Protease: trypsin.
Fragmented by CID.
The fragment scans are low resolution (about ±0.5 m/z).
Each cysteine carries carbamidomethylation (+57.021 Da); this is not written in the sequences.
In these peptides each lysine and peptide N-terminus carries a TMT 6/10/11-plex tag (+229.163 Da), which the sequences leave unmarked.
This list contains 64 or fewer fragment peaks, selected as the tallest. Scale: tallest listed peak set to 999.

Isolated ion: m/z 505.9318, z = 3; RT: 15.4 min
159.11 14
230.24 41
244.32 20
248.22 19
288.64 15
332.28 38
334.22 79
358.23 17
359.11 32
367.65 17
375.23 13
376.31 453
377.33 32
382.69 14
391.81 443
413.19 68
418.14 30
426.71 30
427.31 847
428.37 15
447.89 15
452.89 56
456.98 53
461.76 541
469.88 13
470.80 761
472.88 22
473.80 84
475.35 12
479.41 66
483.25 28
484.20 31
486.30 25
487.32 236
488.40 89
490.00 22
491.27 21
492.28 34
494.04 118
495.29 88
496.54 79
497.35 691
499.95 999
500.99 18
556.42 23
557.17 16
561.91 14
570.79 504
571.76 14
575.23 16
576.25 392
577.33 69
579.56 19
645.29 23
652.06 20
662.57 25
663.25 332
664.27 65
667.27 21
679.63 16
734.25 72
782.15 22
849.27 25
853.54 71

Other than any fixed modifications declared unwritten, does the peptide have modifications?
None to report.

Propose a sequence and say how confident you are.
QHGDDASAEK, 99%

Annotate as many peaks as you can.
y1+: 376.31
y3+: 576.25
y4+: 663.25
y5+: 734.25
y6+: 849.27
b4+: 667.27
b4++: 334.22
b5++: 391.81
b6+: 853.54
b6++: 427.31
b7++: 470.80
b9++: 570.79
y2-H2O+: 487.32
y4-H2O+: 645.29
y7-H2O++: 473.80
b7-H2O++: 461.76
b8-H2O++: 497.35
parent-H2O+++: 499.95
y1+ iso1: 377.33
y2-H2O+ iso1: 488.40
y3+ iso1: 577.33
y4+ iso1: 664.27

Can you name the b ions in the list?
b4, b5, b6, b7 and b9.